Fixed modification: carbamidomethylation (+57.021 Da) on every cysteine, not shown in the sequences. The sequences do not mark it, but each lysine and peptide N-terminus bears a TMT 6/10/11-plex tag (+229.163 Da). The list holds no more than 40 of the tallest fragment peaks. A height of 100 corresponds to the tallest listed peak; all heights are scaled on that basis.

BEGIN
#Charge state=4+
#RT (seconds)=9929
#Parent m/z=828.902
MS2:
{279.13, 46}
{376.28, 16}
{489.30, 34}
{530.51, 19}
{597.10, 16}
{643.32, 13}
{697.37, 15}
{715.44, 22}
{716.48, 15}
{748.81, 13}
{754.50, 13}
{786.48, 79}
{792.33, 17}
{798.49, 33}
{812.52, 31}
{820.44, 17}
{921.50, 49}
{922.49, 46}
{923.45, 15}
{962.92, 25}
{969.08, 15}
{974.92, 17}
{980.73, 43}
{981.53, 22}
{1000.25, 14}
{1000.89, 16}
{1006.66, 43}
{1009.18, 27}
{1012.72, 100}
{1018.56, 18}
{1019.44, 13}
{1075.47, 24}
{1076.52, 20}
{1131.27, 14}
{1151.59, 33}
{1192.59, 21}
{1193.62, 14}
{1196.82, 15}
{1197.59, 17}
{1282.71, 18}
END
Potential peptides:
- TLSAISSSTDPTSYDGFGPFMPGFDIIPY: 60%
Fragment assignments: {"y8": 921.50, "y2": 279.13, "b17^2": 980.73, "b18^2": 1009.18, "b5": 715.44, "b10": 1192.59, "b10^2": 597.10, "b5-H2O": 697.37, "b21^2": 1196.82, "b20^2": 1131.27, "b18-H2O^2": 1000.25, "b10 iso1": 1193.62}

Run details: The sample is from Homo sapiens. Recorded for this sample: fraction: 18. The peptides come from proteins digested with trypsin. The instrument in this experiment was Orbitrap Fusion Lumos; ions were fragmented by CID. Fragment masses are of low resolution, good to about 0.5 m/z.